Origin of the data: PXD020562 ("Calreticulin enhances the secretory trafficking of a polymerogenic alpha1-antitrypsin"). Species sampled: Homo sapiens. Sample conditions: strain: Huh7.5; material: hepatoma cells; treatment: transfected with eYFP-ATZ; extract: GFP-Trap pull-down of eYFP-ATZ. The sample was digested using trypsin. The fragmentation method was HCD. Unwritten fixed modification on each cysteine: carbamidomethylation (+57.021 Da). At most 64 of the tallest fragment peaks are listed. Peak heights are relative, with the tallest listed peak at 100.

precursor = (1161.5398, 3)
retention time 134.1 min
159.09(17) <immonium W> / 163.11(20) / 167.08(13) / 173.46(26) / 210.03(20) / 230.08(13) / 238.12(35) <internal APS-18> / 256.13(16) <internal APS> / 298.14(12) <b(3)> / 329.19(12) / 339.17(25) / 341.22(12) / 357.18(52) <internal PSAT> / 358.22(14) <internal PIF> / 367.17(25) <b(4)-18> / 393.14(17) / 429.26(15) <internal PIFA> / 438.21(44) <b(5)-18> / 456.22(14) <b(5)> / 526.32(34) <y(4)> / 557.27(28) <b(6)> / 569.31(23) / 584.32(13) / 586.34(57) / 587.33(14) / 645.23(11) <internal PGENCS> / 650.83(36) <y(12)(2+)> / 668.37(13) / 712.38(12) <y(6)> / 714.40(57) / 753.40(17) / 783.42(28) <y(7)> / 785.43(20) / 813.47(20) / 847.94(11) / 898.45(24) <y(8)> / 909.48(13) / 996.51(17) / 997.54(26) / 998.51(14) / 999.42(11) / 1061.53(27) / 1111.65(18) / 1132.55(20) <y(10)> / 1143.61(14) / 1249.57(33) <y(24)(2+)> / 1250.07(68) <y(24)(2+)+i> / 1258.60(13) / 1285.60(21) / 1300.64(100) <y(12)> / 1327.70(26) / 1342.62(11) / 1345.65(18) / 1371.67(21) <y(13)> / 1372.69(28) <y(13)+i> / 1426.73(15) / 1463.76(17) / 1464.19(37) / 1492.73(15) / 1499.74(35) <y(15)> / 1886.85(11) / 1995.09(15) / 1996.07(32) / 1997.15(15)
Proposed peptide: [Acetyl]-SAPSATPIFAPGENCSPAWGAAPAAYDAADTHLR
Chance of being right: 0.90
Close rivals: nothing close
Mods: acetylation on the N-terminus
Elemental formula: C153H224N42O50S
Intensity explained: 48%
Backbone bonds with an ion: 12 of 33
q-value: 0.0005
Source protein: Guanidinoacetate N-methyltransferase (GAMT, Q14353)
Location: 2-35
Measured neutral mass: 3481.598 Da